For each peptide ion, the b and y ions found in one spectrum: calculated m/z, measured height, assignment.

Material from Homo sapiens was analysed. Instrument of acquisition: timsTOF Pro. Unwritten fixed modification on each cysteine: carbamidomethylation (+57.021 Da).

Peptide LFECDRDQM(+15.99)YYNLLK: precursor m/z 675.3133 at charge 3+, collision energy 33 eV
- 260.197 <13> <y2>
- 261.160 <27> <b2>
- 373.281 <27> <y3>
- 390.202 <24> <b3>
- 487.324 <54> <y4>
- 532.727 <21> <b8(2+)>
- 606.245 <15> <b9(2+)>
- 650.387 <20> <y5>
- 665.260 <26> <b5>
- 680.340 <28> <y10(2+)>
- 737.853 <31> <y11(2+)>
- 813.451 <18> <y6>
- 817.869 <31> <y12(2+)>
- 821.361 <4> <b6>
- 826.329 <31> <b12(2+)>
- 882.390 <100> <y13(2+)>
- 882.871 <39> <b13(2+)>
- 955.924 <48> <y14(2+)>
- 960.486 <18> <y7>
- 1088.545 <14> <y8>
- 1374.545 <4> <b10>

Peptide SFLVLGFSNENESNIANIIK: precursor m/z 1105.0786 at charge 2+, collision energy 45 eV
- 235.108 <25> <b2>
- 260.197 <27> <y2>
- 348.192 <67> <b3>
- 373.281 <25> <y3>
- 447.260 <88> <b4>
- 487.324 <68> <y4>
- 558.361 <54> <y5>
- 560.344 <100> <b5>
- 617.366 <25> <b6>
- 671.445 <34> <y6>
- 764.434 <49> <b7>
- 785.488 <9> <y7>
- 851.466 <35> <b8>
- 872.520 <46> <y8>
- 965.509 <21> <b9>
- 1001.563 <41> <y9>
- 1094.552 <27> <b10>
- 1115.605 <29> <y10>
- 1208.595 <11> <b11>
- 1244.648 <19> <y11>
- 1337.637 <16> <b12>
- 1358.691 <18> <y12>
- 1424.669 <18> <b13>
- 1445.723 <10> <y13>
- 1592.792 <6> <y14>
- 1649.813 <5> <y15>
- 1651.796 <31> <b15>

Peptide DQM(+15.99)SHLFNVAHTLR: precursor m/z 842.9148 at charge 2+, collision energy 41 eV
- 288.203 <39> <y2>
- 389.251 <39> <y3>
- 391.128 <24> <b3>
- 478.160 <31> <b4>
- 526.310 <45> <y4>
- 597.347 <60> <y5>
- 615.219 <67> <b5>
- 696.415 <49> <y6>
- 728.303 <76> <b6>
- 810.458 <100> <y7>
- 875.372 <60> <b7>
- 957.526 <43> <y8>
- 989.415 <41> <b8>
- 1070.611 <29> <y9>
- 1088.483 <34> <b9>
- 1159.520 <61> <b10>
- 1207.669 <38> <y10>
- 1294.702 <9> <y11>

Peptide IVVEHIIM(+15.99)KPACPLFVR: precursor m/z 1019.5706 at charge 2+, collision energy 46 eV
- 578.330 <51> <b5>
- 631.393 <47> <y5>
- 691.414 <58> <b6>
- 791.423 <42> <y6>
- 804.498 <23> <b7>
- 951.533 <10> <b8>
- 959.513 <100> <y8>

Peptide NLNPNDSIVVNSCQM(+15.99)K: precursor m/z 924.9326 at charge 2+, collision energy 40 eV
- 228.134 <36> <b2>
- 342.177 <32> <b3>
- 553.273 <7> <b5>
- 582.237 <35> <y4>
- 668.300 <29> <b6>
- 669.269 <43> <y5>
- 755.332 <26> <b7>
- 783.312 <44> <y6>
- 868.416 <34> <b8>
- 882.381 <7> <y7>
- 967.484 <49> <b9>
- 981.449 <100> <y8>
- 1066.553 <27> <b10>
- 1094.533 <29> <y9>
- 1181.565 <15> <y10>
- 1296.592 <15> <y11>
- 1507.688 <23> <y13>

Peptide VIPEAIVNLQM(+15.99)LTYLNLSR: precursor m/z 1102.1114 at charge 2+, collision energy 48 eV
- 262.151 <60> <y2>
- 310.213 <78> <b3>
- 375.235 <65> <y3>
- 439.255 <76> <b4>
- 489.278 <76> <y4>
- 510.292 <83> <b5>
- 602.362 <44> <y5>
- 623.376 <43> <b6>
- 722.445 <53> <b7>
- 765.425 <100> <y6>
- 836.488 <10> <b8>
- 866.473 <58> <y7>
- 949.572 <58> <b9>
- 979.557 <57> <y8>
- 1126.593 <68> <y9>
- 1254.651 <25> <y10>
- 1481.778 <12> <y12>

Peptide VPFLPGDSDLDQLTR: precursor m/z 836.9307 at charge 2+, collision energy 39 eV
- 276.167 <53> <y2>
- 344.197 <67> <b3>
- 457.281 <100> <b4>
- 517.309 <60> <y4>
- 554.334 <57> <b5>
- 632.336 <25> <y5>
- 726.382 <31> <b7>
- 745.420 <57> <y6>
- 860.447 <37> <y7>
- 928.441 <9> <b9>
- 947.479 <31> <y8>
- 1119.528 <48> <y10>
- 1156.552 <32> <b11>
- 1216.580 <48> <y11>
- 1329.664 <27> <y12>

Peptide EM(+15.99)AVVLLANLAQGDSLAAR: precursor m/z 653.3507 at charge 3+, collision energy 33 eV
- 246.156 <17> <y2>
- 277.085 <26> <b2>
- 317.193 <21> <y3>
- 409.212 <17> <y8(2+)>
- 430.277 <39> <y4>
- 444.730 <10> <y9(2+)>
- 447.191 <18> <b4>
- 501.272 <15> <y10(2+)>
- 517.309 <34> <y5>
- 546.259 <31> <b5>
- 558.294 <11> <y11(2+)>
- 632.336 <20> <y6>
- 650.354 <5> <y13(2+)>
- 659.343 <46> <b6>
- 689.358 <100> <y7>
- 772.427 <33> <b7>
- 817.416 <28> <y8>
- 843.464 <10> <b8>
- 888.453 <30> <y9>
- 957.507 <10> <b9>
- 1001.537 <20> <y10>
- 1115.580 <11> <y11>
- 1186.617 <7> <y12>

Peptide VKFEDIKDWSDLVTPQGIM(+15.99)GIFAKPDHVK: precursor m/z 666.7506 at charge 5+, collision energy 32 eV
- 375.239 <46> <b3>
- 383.240 <56> <y3>
- 498.267 <69> <y4>
- 504.282 <68> <b4>
- 556.317 <68> <y10(2+)>
- 595.320 <70> <y5>
- 619.309 <39> <b5>
- 629.834 <71> <y11(2+)>
- 682.330 <79> <b11(2+)>
- 686.376 <48> <y12(2+)>
- 714.887 <63> <y13(2+)>
- 723.415 <38> <y6>
- 732.393 <54> <b6>
- 738.872 <39> <b12(2+)>
- 778.916 <66> <y14(2+)>
- 788.406 <84> <b13(2+)>
- 794.452 <33> <y7>
- 827.443 <100> <y15(2+)>
- 838.930 <44> <b14(2+)>
- 860.488 <71> <b7>
- 877.967 <34> <y16(2+)>
- 941.520 <63> <y8>
- 951.486 <70> <b16(2+)>
- 975.515 <11> <b8>
- 1036.539 <47> <b18(2+)>
- 1111.626 <11> <y10>